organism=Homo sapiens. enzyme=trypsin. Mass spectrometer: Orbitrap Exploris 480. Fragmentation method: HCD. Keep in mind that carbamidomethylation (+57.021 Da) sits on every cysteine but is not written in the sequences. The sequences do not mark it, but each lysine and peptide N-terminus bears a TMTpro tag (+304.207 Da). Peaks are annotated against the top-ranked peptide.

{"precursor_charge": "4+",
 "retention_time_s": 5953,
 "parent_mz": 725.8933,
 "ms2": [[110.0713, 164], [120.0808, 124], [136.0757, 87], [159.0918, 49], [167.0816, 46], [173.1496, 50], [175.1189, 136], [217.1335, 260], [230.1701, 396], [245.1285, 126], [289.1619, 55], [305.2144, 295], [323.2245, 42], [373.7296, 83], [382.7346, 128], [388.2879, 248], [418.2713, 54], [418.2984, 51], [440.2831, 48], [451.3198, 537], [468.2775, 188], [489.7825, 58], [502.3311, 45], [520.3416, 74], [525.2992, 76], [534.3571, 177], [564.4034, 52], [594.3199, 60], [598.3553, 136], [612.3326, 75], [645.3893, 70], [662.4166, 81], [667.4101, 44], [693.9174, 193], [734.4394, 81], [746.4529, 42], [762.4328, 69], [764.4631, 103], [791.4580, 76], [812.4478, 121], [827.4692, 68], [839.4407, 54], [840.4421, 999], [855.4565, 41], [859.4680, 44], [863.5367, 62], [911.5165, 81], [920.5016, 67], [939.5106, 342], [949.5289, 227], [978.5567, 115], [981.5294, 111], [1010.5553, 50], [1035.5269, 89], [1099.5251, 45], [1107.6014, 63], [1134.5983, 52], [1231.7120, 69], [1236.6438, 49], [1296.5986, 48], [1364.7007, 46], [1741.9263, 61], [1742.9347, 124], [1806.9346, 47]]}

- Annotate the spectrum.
  451.3198	y(1)+
598.3553	y(2)+
855.4565	y(4)+
1099.5251	y(6)+
859.4680	y(9)++
981.5294	y(11)++
468.2775	b(1)+
525.2992	b(2)+
612.3326	b(3)+
840.4421	b(5)+
939.5106	b(6)+
534.3571	y(2)-CH4SO+
662.4166	y(3)-CH4SO+
791.4580	y(4)-CH4SO+
920.5016	y(5)-CH4SO+
1035.5269	y(6)-CH4SO+
1134.5983	y(7)-CH4SO+
827.4692	y(9)-CH4SO++
949.5289	y(11)-CH4SO++
594.3199	b(3)-H2O+
440.2831	a(1)+
812.4478	a(5)+
911.5165	a(6)+
667.4101	internal-FSK
734.4394	internal-SKVD
764.4631	internal-PFSK
863.5367	internal-PFSKV
978.5567	internal-PFSKVD
120.0808	immonium F
136.0757	immonium Y
305.2144	tag ion

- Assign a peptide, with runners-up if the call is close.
  1) YGSDIVPFSKVDEEQM[Oxidation]K [very high, 99%]

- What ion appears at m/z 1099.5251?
  m/z 1099.5251 is y(6)+: the last 6 residues (DEEQMK), charge 1+.

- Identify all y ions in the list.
  y1, y2, y4, y6, y9 and y11.

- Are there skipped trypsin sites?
  The count is 1, after K10.